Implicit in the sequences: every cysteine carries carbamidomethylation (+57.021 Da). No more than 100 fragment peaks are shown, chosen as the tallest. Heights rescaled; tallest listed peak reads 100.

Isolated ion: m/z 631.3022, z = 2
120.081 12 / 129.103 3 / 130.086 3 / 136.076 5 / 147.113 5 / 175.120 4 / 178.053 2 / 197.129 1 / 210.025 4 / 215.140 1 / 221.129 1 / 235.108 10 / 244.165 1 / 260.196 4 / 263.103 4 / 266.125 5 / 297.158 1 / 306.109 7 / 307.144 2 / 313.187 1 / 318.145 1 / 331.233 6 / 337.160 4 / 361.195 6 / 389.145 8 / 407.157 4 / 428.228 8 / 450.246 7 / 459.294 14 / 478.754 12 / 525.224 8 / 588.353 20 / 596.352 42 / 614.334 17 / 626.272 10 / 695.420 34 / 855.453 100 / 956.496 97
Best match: (+43.01)-DFTCVHQALK
How sure: 80%
Precursor neutral mass: 1260.590 Da
Interpreted peaks:
120.081 → F immonium
129.103 → y1-H2O
130.086 → y1-NH3
147.113 → y1
260.196 → y2
266.125 → HQ internal
306.109 → b2
313.187 → QAL internal
331.233 → y3
337.160 → HQA internal
389.145 → b3-H2O
407.157 → b3
428.228 → y7++
450.246 → HQAL internal
459.294 → y4
478.754 → y8++
525.224 → CVHQ internal
596.352 → y5
695.420 → y6
855.453 → y7
956.496 → y8

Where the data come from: Sample species: Homo sapiens. Sample conditions: clinical group: ovarian cancer metastasis; extract: ECM enrichment, urea solubilization, trypsin digest. Digestion: trypsin. Data acquired on Q Exactive.